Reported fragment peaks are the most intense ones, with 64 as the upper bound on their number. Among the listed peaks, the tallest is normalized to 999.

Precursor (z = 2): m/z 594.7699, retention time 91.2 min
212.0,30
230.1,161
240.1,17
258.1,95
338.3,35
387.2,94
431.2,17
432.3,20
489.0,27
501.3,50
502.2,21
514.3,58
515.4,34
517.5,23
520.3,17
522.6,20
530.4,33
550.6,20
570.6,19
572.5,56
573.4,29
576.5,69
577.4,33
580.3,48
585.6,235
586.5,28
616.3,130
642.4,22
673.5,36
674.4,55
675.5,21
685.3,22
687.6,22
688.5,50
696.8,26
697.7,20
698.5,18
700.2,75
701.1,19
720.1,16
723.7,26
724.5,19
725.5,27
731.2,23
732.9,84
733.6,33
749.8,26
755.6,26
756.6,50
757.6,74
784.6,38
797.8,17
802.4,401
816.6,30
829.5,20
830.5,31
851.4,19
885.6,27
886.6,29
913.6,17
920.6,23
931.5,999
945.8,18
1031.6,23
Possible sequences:
  [Carbamidomethyl]-SIEWDYYR	very likely
Mods: carbamidomethylation on the N-terminus
Molecular formula: C55H73N13O17
Matched intensity: 59%
Neutral mass: 1187.525 Da
Assignments:
  230.1 a2
  258.1 b2
  338.3 y2
  387.2 b3
  501.3 y3
  502.2 y3 13C
  585.6 p-H2O²⁺
  616.3 y4
  688.5 b5
  802.4 y5
  851.4 b6
  931.5 y6

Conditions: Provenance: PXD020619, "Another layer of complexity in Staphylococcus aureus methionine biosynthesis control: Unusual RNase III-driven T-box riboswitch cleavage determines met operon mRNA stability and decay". Species of origin: Staphylococcus aureus subsp. aureus str. Newman. Peptides were produced with trypsin as the protease. How were the ions fragmented? By CID. Fragment m/z values are accurate only to about 0.5.